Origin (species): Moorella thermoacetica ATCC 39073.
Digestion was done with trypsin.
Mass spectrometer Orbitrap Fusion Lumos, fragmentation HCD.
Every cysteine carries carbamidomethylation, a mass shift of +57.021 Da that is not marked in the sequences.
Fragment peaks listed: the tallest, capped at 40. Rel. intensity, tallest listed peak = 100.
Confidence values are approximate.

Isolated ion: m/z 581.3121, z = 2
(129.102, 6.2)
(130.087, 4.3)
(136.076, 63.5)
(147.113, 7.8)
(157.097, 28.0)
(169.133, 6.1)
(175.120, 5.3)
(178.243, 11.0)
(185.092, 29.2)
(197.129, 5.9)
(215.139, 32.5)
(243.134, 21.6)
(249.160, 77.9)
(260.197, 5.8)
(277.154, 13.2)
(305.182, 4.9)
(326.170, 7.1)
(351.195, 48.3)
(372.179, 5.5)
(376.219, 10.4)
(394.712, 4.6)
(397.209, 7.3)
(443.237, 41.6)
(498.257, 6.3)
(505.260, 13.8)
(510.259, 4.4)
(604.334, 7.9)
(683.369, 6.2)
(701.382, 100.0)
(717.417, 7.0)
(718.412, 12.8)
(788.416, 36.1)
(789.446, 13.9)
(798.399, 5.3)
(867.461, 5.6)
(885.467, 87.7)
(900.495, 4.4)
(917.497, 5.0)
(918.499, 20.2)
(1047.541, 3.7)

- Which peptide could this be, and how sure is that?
  1. YLPSPVEATGK	0.99

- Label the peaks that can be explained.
  - y1, 147.113
- y3, 305.182
- y4, 376.219
- y5, 505.260
- y6, 604.334
- y7, 701.382
- y7^2+, 351.195
- y8, 788.416
- y8^2+, 394.712
- y9, 885.467
- y9^2+, 443.237
- b2, 277.154
- y1-H2O, 129.102
- y1-NH3, 130.087
- y7-H2O, 683.369
- y9-H2O, 867.461
- a2, 249.160
- internal PS-CO, 157.097
- internal PV-CO, 169.133
- internal PS, 185.092
- internal PV, 197.129
- internal PVE, 326.170
- internal PVEA, 397.209
- internal PVEAT, 498.257
- internal PSPVE, 510.259
- Y immonium, 136.076